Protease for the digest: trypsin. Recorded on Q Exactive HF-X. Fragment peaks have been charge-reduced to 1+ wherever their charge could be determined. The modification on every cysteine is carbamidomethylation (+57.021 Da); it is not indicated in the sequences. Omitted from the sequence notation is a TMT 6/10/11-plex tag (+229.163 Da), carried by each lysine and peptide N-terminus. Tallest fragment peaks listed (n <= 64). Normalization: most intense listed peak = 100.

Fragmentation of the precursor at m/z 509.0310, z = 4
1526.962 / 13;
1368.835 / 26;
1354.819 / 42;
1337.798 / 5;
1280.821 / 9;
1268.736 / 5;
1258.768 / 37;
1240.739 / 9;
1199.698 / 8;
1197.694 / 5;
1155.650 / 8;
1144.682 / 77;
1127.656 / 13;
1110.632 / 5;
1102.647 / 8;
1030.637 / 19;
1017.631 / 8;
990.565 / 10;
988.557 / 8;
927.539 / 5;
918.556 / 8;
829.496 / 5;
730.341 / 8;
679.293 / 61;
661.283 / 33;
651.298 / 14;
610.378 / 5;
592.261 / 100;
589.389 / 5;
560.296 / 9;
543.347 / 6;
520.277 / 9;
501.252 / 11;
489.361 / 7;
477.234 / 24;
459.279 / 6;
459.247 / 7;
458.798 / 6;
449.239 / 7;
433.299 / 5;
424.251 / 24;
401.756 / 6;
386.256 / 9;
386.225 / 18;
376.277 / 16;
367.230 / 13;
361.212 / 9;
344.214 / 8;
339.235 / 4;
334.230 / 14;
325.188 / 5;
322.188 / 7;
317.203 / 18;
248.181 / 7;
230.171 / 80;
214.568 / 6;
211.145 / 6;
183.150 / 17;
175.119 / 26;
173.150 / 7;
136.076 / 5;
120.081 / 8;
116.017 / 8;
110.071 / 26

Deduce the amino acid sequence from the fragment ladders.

The neutral mass is 2032.095 Da for the 4+ precursor at m/z 509.0310.

y series, C-terminal residue first, counted from water plus a proton (19.018):
y1 175.119: +156.101 = R
y2 322.188: +147.069 = F
y3 459.247: +137.059 = H
y4 560.296: +101.049 = T
y6 1030.637: +470.341 = perhaps K(+229.16) + L/I (order unknown)
y7 1144.682: +114.045 = N
y9 1354.819: +210.137 = perhaps L/I + P (order unknown)
Whole peptide (MH+) minus the last y ion: 678.28 = a gap of unknown composition

b series, read from the N-terminus, beginning at a proton (1.007):
b1 317.203: +316.196 = S with the terminal +229.16
b2 477.234: +160.031 = C(+57.02)
b3 592.261: +115.027 = D
b4 679.293: +87.032 = S

That gives SCDS[gap 210.137]N[gap 470.341]THFR; these steps do not settle the rest.

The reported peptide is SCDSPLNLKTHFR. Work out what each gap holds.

PL accounts for the 210.137 gap (calc. 210.137).
LK[+229.1629] accounts for the 470.341 gap (calc. 470.342).
Whole peptide: calculated 2032.093 Da, measured 2032.095.

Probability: 99%
Matched peaks: 110.071 immonium H, 120.081 immonium F, 175.119 y1, 183.150 internal-PL-28, 211.145 internal-PL, 230.171 whole tag, 317.203 b1, 322.188 y2, 325.188 internal-PLN, 344.214 y6^3, 449.239 a2, 459.247 y3, 459.279 y5^2, 477.234 b2, 560.296 y4, 592.261 b3, 651.298 a4, 661.283 b4-18, 679.293 b4, 1030.637 y6, 1127.656 y7-17, 1144.682 y7, 1240.739 y8-17, 1337.798 y9-17, 1354.819 y9